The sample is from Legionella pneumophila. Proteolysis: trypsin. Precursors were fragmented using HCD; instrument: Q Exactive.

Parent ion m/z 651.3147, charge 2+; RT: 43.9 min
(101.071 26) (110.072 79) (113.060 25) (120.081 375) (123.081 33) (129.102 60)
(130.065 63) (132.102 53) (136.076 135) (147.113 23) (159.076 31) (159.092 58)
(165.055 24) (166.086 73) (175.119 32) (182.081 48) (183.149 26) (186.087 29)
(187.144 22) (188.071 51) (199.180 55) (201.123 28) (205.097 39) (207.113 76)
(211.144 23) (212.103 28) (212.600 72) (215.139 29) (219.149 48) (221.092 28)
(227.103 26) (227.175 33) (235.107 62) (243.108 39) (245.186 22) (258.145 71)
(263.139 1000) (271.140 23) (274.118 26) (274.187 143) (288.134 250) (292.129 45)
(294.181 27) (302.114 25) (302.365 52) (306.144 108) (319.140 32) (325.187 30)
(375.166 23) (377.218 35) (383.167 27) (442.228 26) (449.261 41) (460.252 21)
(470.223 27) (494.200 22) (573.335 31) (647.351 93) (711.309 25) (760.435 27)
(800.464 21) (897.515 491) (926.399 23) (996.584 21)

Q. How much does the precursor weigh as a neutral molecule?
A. Mass (neutral) 1300.615 Da, computed as (m/z − 1.00728) × 2.

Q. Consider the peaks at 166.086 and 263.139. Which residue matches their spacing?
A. Here the gap is 97.053, a match for proline (P) with its residue mass of 97.053.

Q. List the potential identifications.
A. {"SFYQNANTLPF": "95%"}

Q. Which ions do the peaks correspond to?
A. 166.086 [y(1)]; 263.139 [y(2)]; 235.107 [b(2)]; 711.309 [b(6)]; 926.399 [b(8)]; 207.113 [a(2)]; 101.071 [imm(Q)]; 120.081 [imm(F)]; 136.076 [imm(Y)]

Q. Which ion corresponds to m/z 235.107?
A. m/z 235.107 is due to b(2), that is, the first 2 residues (SF), charge 1+.

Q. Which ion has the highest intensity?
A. The annotation at m/z 263.139 is y(2), which stands for the last 2 residues (PF), charge 1+.

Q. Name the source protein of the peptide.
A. Alkaline phosphatase family protein (JBJ86_07680, A0AAN5T1J1), residues 224 to 234 (shared; other genes: 3).